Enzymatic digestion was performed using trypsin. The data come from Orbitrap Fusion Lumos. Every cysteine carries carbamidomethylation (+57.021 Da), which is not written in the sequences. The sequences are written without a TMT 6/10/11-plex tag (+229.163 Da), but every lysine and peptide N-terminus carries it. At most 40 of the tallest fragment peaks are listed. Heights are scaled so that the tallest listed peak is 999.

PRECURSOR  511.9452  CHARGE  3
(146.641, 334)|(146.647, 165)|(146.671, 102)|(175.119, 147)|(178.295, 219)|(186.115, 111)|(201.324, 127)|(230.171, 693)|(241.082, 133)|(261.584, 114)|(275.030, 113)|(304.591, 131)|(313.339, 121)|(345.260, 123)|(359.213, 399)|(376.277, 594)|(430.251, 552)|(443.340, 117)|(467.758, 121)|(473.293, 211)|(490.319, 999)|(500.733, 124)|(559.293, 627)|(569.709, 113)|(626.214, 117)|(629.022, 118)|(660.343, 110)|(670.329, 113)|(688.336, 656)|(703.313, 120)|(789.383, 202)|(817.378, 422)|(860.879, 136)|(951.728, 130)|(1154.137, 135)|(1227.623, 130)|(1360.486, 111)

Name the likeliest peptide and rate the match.
EAEEENLNK (prob. 99%)

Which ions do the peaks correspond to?
230.171 intact tag, 359.213 b1, 376.277 y1, 430.251 b2, 473.293 y2-NH3, 490.319 y2, 559.293 b3, 660.343 a4, 670.329 b4-H2O, 688.336 b4, 789.383 a5, 817.378 b5

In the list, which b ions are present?
b1, b2, b3, b4 and b5.

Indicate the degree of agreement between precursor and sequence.
The error is +3.2 ppm, given a calculated m/z of 511.9435.